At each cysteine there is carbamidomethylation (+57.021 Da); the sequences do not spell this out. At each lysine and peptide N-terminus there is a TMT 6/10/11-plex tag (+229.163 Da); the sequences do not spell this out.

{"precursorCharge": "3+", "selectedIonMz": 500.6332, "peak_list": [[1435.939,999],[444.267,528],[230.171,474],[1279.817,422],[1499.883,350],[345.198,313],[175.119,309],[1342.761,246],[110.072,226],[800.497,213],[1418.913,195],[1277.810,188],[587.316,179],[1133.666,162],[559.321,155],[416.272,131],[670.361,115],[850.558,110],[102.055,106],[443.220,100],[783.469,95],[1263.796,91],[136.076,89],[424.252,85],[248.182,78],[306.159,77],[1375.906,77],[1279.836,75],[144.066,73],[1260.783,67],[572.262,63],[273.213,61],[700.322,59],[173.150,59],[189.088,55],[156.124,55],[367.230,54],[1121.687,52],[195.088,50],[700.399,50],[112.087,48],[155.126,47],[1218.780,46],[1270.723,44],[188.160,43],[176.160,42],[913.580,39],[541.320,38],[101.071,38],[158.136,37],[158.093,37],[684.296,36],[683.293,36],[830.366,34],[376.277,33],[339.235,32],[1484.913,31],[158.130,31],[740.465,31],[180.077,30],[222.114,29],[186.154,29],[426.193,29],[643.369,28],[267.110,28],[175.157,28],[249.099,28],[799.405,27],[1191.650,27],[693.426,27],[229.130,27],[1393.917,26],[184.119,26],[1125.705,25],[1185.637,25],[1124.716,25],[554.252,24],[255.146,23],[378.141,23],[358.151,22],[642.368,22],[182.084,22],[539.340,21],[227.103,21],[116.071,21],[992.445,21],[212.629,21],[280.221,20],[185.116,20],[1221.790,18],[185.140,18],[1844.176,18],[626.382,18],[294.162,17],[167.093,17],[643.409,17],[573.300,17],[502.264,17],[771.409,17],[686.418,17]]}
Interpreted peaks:
175.119	y_1
800.497	y_5
913.580	y_6
1133.666	y_8
367.230	b_1
184.119	b_1^2
424.252	b_2
212.629	b_2^2
587.316	b_3
294.162	b_3^2
700.399	b_4
158.093	y_1-NH3
686.418	y_4-NH3
783.469	y_5-NH3
339.235	a_1
559.321	a_3
1499.883	prec
626.382	internal PGKN
110.072	imm(H)
112.087	imm(R-NH3)
136.076	imm(Y)
230.171	intact tag
Proposed sequence: HGYIPGKNR
P(correct): 98%
Modified residues: only the fixed ones; Chemical formula: C62[13C]8H112N18[15N]2O16; Calculated monoisotopic mass: 1498.8774 Da; Matched intensity: 32%; Bonds covered: 5 of 8; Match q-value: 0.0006; Protein match: Coronin-1C (CORO1C, Q9ULV4); Organism: Homo sapiens; Neutral mass: 1498.878 Da

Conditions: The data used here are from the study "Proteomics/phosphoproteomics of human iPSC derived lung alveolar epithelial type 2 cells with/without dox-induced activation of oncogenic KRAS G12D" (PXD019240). Sample from Homo sapiens. Sample details: strain: iPSC line with NKX2-1 GFP and SFTPC tdTomato reporters; material: iPSC-derived alveolar epithelial type 2 cells; genotype: doxycycline-inducible KRAS G12D in AAVS1; extract: whole proteome; tmt mix: doxycycline vs vehicle. enzyme=trypsin. Spectra were acquired on Q Exactive HF-X. Fragment peaks have been charge-reduced to 1+ wherever their charge could be determined.